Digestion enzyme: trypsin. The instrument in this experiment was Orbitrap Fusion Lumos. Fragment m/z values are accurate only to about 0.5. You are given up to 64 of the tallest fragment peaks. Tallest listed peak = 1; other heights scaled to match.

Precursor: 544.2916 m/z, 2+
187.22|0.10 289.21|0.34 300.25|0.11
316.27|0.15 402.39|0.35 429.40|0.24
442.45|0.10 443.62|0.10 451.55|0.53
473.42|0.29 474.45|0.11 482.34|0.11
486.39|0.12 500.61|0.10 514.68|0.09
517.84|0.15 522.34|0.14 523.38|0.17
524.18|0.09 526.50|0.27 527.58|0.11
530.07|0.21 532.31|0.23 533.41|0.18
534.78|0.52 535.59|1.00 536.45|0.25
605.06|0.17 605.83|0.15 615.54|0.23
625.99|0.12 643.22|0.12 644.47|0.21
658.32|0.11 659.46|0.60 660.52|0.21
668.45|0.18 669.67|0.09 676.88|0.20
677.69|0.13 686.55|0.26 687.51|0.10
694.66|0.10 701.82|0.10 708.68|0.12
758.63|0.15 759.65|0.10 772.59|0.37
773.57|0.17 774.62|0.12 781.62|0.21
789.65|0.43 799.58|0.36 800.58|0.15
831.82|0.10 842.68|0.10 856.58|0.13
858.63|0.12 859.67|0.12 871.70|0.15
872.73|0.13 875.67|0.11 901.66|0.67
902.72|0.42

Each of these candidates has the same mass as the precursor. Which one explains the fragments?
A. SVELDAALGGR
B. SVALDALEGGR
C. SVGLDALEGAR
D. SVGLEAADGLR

Which one? A, SVELDAALGGR. In terms of matched b and y ions, the counts are 15 for A, 8 for B, 5 for C and 6 for D.

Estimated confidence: near certain, 99%
Assigned peaks:
b2	187.22
y3	289.21
b3	316.27
y4	402.39
b4	429.40
y9(2+)	451.55
y5	473.42
y5 M+1	474.45
b5-H2O or y6-H2O	526.50
precursor-H2O(2+)	535.59
b6	615.54
y7	659.46
y7 M+1	660.52
b7-H2O	668.45
b7	686.55
b7 M+1	687.51
y8	772.59
y8 M+1	773.57
b8-H2O	781.62
b8	799.58
b8 M+1	800.58
b9	856.58
y9	901.66
y9 M+1	902.72